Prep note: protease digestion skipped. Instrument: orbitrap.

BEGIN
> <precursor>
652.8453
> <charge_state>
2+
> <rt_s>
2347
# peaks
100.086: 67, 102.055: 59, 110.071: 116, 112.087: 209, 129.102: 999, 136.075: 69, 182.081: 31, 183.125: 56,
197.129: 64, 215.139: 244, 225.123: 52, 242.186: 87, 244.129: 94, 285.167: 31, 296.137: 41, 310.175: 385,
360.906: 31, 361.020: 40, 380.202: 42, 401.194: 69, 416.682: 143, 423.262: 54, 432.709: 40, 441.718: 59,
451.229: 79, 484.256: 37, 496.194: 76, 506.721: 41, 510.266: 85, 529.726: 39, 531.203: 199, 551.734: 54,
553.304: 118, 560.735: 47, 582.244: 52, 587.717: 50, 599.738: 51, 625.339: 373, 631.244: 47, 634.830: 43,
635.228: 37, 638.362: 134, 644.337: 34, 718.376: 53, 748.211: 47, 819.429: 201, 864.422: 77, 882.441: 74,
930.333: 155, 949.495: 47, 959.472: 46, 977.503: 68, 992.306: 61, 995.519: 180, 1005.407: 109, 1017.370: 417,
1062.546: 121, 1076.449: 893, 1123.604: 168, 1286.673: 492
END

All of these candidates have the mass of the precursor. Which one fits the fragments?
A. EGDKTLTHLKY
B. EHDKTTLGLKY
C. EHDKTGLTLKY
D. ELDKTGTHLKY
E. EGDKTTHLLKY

Best fit: D
Match counts for b and y ions: 8 for A, 7 for B, 7 for C, 11 for D and 7 for E.

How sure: 99%
Matched peaks: {"310.175": "y2", "215.139": "a2", "819.429": "y7", "995.519": "b9", "1123.604": "b10", "1062.546": "y9", "553.304": "b10-H2O++", "110.071": "immonium H", "864.422": "b8-H2O", "882.441": "b8", "136.075": "immonium Y", "977.503": "b9-H2O", "441.718": "b8++", "102.055": "a1", "423.262": "y3", "718.376": "y6", "225.123": "b2-H2O", "296.137": "internal GTH", "432.709": "b8-H2O++", "644.337": "b6", "182.081": "y1"}